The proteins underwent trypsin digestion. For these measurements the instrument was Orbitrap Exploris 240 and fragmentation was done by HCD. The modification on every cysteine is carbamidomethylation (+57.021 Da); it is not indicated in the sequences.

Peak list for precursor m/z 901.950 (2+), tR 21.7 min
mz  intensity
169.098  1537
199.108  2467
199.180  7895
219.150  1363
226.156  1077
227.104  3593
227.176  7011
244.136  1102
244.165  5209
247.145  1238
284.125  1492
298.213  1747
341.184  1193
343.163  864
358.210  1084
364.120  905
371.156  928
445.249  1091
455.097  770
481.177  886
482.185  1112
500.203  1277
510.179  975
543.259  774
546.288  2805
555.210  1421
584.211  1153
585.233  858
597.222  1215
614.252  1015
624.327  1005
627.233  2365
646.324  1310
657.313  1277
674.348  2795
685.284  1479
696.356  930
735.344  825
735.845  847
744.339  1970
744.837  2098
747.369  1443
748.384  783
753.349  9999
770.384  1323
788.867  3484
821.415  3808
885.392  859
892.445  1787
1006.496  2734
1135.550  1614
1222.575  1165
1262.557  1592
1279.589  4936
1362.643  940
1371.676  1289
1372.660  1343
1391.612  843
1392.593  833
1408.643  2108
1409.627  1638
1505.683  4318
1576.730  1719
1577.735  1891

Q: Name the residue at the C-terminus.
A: Lysine, i.e. K.

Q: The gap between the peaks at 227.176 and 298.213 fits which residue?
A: The gap equals 71.037 and corresponds to alanine (A), which has a residue mass of 71.037.

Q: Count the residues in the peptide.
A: The peptide has 17 residues.

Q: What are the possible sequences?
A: IIAPEGSENAFQTSNPK
Est. probability: 99%

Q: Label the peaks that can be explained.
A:
169.098 AP internal
199.108 PE-CO internal
199.180 a2
226.156 y2-H2O
227.104 PE internal
227.176 b2
244.165 y2
284.125 PEG internal
298.213 b3
341.184 y3-NH3
358.210 y3
371.156 PEGS internal
445.249 y4
500.203 PEGSE internal
546.288 y5
657.313 y6-NH3
674.348 y6
744.339 y14-H2O^2
744.837 y14-NH3^2
753.349 y14^2
788.867 y15^2
821.415 y7
892.445 y8
1006.496 y9
1135.550 y10
1222.575 y11
1262.557 y12-NH3
1279.589 y12
1391.612 y13-NH3
1408.643 y13
1505.683 y14
1576.730 y15
1577.735 y15 isotope

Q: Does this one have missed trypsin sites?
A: No site was missed.